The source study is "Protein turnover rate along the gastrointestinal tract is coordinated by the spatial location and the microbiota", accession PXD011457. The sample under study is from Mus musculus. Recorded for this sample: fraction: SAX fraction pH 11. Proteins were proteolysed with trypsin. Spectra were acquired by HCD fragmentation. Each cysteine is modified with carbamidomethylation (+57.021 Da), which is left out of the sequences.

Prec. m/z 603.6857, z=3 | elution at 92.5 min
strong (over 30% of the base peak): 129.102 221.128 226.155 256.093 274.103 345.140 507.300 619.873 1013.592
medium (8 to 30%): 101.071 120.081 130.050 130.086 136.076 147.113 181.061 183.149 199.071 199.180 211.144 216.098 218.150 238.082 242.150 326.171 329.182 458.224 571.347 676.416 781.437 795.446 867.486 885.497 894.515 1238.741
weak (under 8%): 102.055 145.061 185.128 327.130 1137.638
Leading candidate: (+42.01)-SSGALLPKPQMRGLLAK
Match probability: 99%
PTMs: acetylation on the N-terminus
Molecular formula: C80H141N23O22S
Error: +0.6 ppm
Intensity explained: 75%
Bond coverage: 9 of 16
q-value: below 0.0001
Taxon: Mus musculus
Observed mass: 1808.035 Da
Order taken from the database: S2-G3, P9-L15
Annotated peaks: 129.102: y(1)-H2O | 1013.592: y(9) | 345.140: b(4) | 274.103: b(3) | 226.155: internal PK | 256.093: b(3)-H2O | 507.300: y(9)²⁺ | 619.873: y(11)²⁺ | 183.149: internal LP-CO | 147.113: y(1) | 216.098: internal SGA | 130.086: y(1)-NH3 | 199.071: b(2)-H2O | 1238.741: y(11) | 242.150: internal GAL | 130.050: b(1) | 211.144: internal LP | 218.150: y(2) | 676.416: y(12)²⁺ | 458.224: b(5) | 329.182: internal SGAL | 101.071: imm. Q | 571.347: y(10)²⁺ | 185.128: internal AL | 327.130: b(4)-H2O | 102.055: a(1) | 145.061: internal SG